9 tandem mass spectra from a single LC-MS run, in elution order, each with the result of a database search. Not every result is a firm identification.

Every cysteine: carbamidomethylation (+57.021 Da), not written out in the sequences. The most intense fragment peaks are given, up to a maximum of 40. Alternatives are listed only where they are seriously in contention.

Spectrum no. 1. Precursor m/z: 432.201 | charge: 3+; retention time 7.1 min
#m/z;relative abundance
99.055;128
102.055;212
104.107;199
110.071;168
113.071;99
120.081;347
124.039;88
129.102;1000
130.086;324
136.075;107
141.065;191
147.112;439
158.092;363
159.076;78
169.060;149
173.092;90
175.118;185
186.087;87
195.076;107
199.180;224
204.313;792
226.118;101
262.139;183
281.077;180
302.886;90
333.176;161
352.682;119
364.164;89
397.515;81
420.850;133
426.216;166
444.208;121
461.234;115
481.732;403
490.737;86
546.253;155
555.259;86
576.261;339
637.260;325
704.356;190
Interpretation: NAEQ(+0.98)FKDQADK (high)
Cleavages seen: 9 of 10 | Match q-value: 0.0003 | Neutral mass: 1293.581 Da | Stretches of unproven order: N1-A2
Peak identities: y1-H2O+ 129.102, y1+ 147.112, y8-H2O++ 481.732, a2+ 158.092, Imm-F 120.081, y5+ 576.261, y1-NH3+ 130.086, Imm-E 102.055, y6+ 704.356, y2+ 262.139, y7++ 426.216, y3+ 333.176, y9-H2O++ 546.253, b2-NH3+ 169.060, y4-NH3+ 444.208, y6++ 352.682, y4+ 461.234, b2+ 186.087, y9++ 555.259, y8++ 490.737

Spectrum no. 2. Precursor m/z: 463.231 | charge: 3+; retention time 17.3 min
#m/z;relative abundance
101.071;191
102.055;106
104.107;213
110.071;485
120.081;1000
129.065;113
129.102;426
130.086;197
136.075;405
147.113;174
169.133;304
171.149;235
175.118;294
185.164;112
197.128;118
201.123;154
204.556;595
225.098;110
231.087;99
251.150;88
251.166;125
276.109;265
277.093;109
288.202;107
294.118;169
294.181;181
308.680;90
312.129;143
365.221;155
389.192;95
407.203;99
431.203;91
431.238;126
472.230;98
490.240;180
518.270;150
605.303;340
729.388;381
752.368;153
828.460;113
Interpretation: (+42.01)-NHLTQFSSHFK (fairly high)
Cleavages seen: 8 of 10 | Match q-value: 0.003 | Neutral mass: 1386.671 Da | Stretches of unproven order: N1-H2, T4-Q5
Peak identities: Imm-F 120.081, Imm-H 110.071, y1-H2O+ 129.102, y5+ 605.303, b2-H2O+ 276.109, y1-NH3+ 130.086, Imm-Q 101.071, y2+ 294.181, b4-H2O+ 490.240, y1+ 147.113, b2+ 294.118, y6+ 752.368, y4+ 518.270, SSH internal 312.129, y3+ 431.238, a1+ 129.065, SH internal 225.098, b2-NH3+ 277.093, b3+ 407.203, b3-H2O+ 389.192, HL internal 251.150

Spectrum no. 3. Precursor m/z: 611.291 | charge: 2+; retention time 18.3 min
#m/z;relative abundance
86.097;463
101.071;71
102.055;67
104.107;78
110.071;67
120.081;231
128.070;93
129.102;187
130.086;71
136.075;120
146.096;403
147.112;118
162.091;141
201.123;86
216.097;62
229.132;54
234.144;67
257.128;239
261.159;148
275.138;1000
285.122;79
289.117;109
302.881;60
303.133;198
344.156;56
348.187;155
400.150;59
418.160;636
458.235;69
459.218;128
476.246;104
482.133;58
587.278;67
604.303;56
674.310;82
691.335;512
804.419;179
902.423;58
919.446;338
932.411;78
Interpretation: (+26.02)-EFDISQQNSK (fairly high)
Cleavages seen: 8 of 9 | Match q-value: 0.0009 | Neutral mass: 1220.567 Da | Stretches of unproven order: E1-F2
Peak identities: a2+ 275.138, b3+ 418.160, y6+ 691.335, Imm-L/I 86.097, y8+ 919.446, Imm-F 120.081, b2+ 303.133, y1-H2O+ 129.102, y7+ 804.419, y3+ 348.187, y4-NH3+ 459.218, y1+ 147.112, y4+ 476.246, a1+ 128.070, IS internal 201.123, y6-NH3+ 674.310, b2-H2O+ 285.122, Imm-Q 101.071, y1-NH3+ 130.086, y4-H2O+ 458.235, Imm-E 102.055, y2+ 234.144, y5-NH3+ 587.278, SQ internal 216.097, b3-H2O+ 400.150, y8-NH3+ 902.423, SQQ internal 344.156, y5+ 604.303

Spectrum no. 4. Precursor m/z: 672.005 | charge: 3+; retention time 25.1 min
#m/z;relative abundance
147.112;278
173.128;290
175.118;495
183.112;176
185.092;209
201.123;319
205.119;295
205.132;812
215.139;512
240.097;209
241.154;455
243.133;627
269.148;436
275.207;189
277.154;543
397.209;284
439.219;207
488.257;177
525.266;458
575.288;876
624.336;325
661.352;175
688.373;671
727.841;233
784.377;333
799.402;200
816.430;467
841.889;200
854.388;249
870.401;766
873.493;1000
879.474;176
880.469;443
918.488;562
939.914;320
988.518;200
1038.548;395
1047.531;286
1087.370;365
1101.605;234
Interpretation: (+26.02)-LEQQVDDLEGSLEQEKK (fairly high)
Cleavages seen: 10 of 16 | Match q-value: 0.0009 | Neutral mass: 2012.993 Da | Stretches of unproven order: L1-E2, G10-L12, E13-E15
Peak identities: y8+ 918.488, b4+ 525.266, a2+ 241.154, b2+ 269.148, b5+ 624.336, y9+ 1047.531, b3+ 397.209, y1+ 147.112, b7+ 854.388, y2+ 275.207, y5+ 661.352

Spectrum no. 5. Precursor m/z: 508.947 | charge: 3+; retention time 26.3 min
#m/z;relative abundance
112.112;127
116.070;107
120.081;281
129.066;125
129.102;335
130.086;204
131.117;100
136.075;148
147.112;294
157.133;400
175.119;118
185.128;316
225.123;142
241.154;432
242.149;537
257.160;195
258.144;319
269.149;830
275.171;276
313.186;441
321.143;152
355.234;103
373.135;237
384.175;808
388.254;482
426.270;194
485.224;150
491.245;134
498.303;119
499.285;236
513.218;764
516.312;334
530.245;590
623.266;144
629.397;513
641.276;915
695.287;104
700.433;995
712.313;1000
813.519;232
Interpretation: (+26.02)-IEDEQALALQLQK (fairly high)
Cleavages seen: 11 of 12 | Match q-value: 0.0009 | Neutral mass: 1523.819 Da | Stretches of unproven order: I1-E2
Peak identities: b6+ 712.313, y6+ 700.433, b5+ 641.276, b2+ 269.149, b3+ 384.175, b4+ 513.218, LQ internal 242.149, y5+ 629.397, y3+ 388.254, QAL internal 313.186, a2+ 241.154, AL-CO internal 157.133, y1-H2O+ 129.102, y4+ 516.312, y2-NH3+ 258.144, AL internal 185.128, y1+ 147.112, y2+ 275.171, DEQ internal 373.135, y4-NH3+ 499.285, y7+ 813.519, y1-NH3+ 130.086, y2-H2O+ 257.160, LALQ internal 426.270, a4+ 485.224, b5-H2O+ 623.266, a1+ 112.112, y4-H2O+ 498.303, b6-NH3+ 695.287, LQL internal 355.234

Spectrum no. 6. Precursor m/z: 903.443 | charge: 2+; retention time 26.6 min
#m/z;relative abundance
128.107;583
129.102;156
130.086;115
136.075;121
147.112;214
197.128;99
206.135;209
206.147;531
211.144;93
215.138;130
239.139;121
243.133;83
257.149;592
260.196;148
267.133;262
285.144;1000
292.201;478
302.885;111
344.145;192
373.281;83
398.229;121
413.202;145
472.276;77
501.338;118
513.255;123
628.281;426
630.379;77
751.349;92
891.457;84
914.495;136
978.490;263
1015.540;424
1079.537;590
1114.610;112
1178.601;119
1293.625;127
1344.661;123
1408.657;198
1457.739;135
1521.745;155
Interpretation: (+42.01)-LELDDVTSNM(+15.99)EQIIK (fairly high)
Cleavages seen: 12 of 14 | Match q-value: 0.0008 | Neutral mass: 1804.871 Da | Stretches of unproven order: L1-E2, N9-M10
Peak identities: b2+ 285.144, a2+ 257.149, y9+ 1079.537, a1+ 128.107, b5+ 628.281, y9-CH4SO+ 1015.540, y8+ 978.490, b2-H2O+ 267.133, y1+ 147.112, y12+ 1408.657, LDD internal 344.145, y1-H2O+ 129.102, y13+ 1521.745, y2+ 260.196, y8-CH4SO+ 914.495, y13-CH4SO+ 1457.739, EL-CO internal 215.138, y11+ 1293.625, y12-CH4SO+ 1344.661, b4+ 513.255, b3+ 398.229, y10+ 1178.601, y4+ 501.338, y1-NH3+ 130.086, y10-CH4SO+ 1114.610, y7+ 891.457, y3+ 373.281, EL internal 243.133, y5+ 630.379

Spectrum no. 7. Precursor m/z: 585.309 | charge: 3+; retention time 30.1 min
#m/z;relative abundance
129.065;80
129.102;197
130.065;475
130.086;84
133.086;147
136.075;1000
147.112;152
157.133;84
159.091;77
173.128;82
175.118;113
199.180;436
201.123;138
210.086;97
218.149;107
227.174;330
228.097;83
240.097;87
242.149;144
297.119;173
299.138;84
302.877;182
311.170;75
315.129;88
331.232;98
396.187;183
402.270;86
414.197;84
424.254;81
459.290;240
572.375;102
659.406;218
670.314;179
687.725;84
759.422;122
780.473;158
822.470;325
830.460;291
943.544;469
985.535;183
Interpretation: (+42.01)-GQSVQQVYYSIGALAK (fairly high)
Cleavages seen: 13 of 15 | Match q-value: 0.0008 | Neutral mass: 1752.905 Da | Stretches of unproven order: G1-Q2
Peak identities: Imm-Y 136.075, y8+ 822.470, y5+ 459.290, y7+ 659.406, y1-H2O+ 129.102, b4-H2O+ 396.187, y9+ 985.535, b6+ 670.314, b3-H2O+ 297.119, y1+ 147.112, IGA internal 242.149, y2-NH3+ 201.123, y2+ 218.149, y6+ 572.375, y3+ 331.232, b2-H2O+ 210.086, b3+ 315.129, y4+ 402.270, y1-NH3+ 130.086, b4+ 414.197, b2+ 228.097, GA internal 129.065

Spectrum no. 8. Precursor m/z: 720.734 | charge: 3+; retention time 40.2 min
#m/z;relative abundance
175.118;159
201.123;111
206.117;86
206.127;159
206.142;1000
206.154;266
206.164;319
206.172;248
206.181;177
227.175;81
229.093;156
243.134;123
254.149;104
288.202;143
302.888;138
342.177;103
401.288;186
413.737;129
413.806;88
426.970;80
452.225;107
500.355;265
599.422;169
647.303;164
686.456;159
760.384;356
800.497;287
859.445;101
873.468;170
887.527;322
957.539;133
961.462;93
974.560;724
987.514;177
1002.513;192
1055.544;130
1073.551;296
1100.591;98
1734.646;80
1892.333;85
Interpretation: (+42.01)-KFEAEILEAISSNSVVIIR (medium)
Neutral mass: 2159.180 Da
Peak identities: y9+ 974.560, b6+ 760.384, y8+ 887.527, b9+ 1073.551, y7+ 800.497, y4+ 500.355, b8+ 1002.513, y3+ 401.288, b7+ 873.468, y5+ 599.422, b5+ 647.303, y6+ 686.456, y1+ 175.118, y2+ 288.202, y9-NH3+ 957.539, b9-H2O+ 1055.544, EI internal 243.134, IS internal 201.123, IL internal 227.175

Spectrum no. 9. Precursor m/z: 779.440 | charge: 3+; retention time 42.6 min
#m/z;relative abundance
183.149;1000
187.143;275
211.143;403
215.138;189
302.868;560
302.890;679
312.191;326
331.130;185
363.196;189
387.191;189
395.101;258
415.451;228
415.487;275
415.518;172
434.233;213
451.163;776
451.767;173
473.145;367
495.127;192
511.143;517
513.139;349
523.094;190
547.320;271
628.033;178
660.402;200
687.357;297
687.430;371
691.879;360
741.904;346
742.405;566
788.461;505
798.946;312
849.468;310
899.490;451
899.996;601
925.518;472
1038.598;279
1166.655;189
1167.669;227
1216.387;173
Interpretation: LLTPITTLTSQ(+0.98)QIHQILASTR (medium); or LLTPITTLTSQQ(+0.98)IHQILASTR (very low)
The peaks do not settle the modification site.
Neutral mass: 2335.298 Da
Peak identities under the best match: y16++ 899.996, y13++ 742.405, y7+ 788.461, y8+ 925.518, y12++ 691.879, LTP internal 312.191, y14++ 798.946, y15++ 849.468, y9+ 1038.598, y5+ 547.320, y4+ 434.233, y6+ 660.402, y10+ 1166.655, y3+ 363.196

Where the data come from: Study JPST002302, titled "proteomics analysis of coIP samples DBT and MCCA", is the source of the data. Species: Mus musculus. The sample: treatment: anti-MCCA antibody pull-down. Proteins were digested with trypsin. Spectra from Q Exactive, fragmentation method HCD.